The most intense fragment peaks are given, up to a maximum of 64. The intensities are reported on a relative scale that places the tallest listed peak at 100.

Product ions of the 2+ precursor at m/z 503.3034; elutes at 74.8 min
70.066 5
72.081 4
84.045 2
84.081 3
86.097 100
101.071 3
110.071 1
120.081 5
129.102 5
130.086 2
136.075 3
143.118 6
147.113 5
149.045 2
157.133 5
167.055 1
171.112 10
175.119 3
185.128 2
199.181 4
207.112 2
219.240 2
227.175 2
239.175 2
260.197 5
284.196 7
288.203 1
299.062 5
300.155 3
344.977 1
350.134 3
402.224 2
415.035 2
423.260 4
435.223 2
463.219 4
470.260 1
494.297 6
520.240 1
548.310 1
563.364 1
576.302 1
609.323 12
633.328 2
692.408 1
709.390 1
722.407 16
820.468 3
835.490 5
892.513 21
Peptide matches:
* LGLLDAYLK [99%]
PTMs: none
Share of listed intensity explained: 77%
Cleavages seen: 8 of 8
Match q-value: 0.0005
Organism: Homo sapiens
Measured neutral mass: 1004.592 Da
Residues whose order the peaks leave open: none
Ion assignments: immonium K-NH3 = 84.08 | immonium L/I = 86.10 | y1-H2O+ = 129.10 | y1-NH3+ = 130.09 | immonium Y = 136.08 | a2+ = 143.12 | y1+ = 147.11 | b2+ = 171.11 | internal-LL-CO = 199.18 | internal-LL = 227.18 | y2+ = 260.20 | b3+ = 284.20 | internal-LDA = 300.16 | internal-DAY = 350.13 | y3+ = 423.26 | internal-LDAY = 463.22 | y4+ = 494.30 | y5+ = 609.32 | y6+ = 722.41 | y7+ = 835.49 | y8+ = 892.51

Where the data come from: Biological source: Homo sapiens. Sample details: material: frontal cortex; clinical group: normal. The sample was digested using trypsin. Tandem mass spectra were obtained on Q Exactive HF by means of HCD fragmentation.